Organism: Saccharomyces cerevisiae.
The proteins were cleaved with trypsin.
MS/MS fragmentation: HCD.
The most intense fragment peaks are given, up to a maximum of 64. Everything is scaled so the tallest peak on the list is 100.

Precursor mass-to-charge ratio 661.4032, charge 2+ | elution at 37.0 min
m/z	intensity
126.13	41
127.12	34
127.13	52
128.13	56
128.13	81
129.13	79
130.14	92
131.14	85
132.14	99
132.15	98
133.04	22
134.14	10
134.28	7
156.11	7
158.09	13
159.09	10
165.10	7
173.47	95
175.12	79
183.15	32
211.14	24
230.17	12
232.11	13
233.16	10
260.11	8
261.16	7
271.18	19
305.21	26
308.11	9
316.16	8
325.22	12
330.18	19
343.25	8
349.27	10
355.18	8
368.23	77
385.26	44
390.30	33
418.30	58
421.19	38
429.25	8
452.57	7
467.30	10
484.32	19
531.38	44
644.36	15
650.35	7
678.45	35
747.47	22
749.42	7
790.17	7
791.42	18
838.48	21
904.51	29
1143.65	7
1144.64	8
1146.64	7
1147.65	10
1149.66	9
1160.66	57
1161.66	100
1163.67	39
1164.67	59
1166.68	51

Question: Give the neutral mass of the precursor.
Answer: Neutral mass = 2 × (m/z − 1.00728) = 1320.792 Da.

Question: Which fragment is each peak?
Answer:
y1+ 175.12
y3-NH3+ 368.23
b1+ 418.30
b2+ 531.38
y3+ 385.26
int LFC(cam) 421.19
b3+ 678.45
a1+ 390.30
y7+ 904.51
tag ion 305.21
imm(C(cam)) 133.04
b4+ 838.48
y4+ 484.32
y2-NH3+ 271.18
y6+ 791.42
y5+ 644.36
y1-NH3+ 158.09
y4-NH3+ 467.30

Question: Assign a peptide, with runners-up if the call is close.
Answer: (itraq8)-ILFC(cam)VPLR (99%)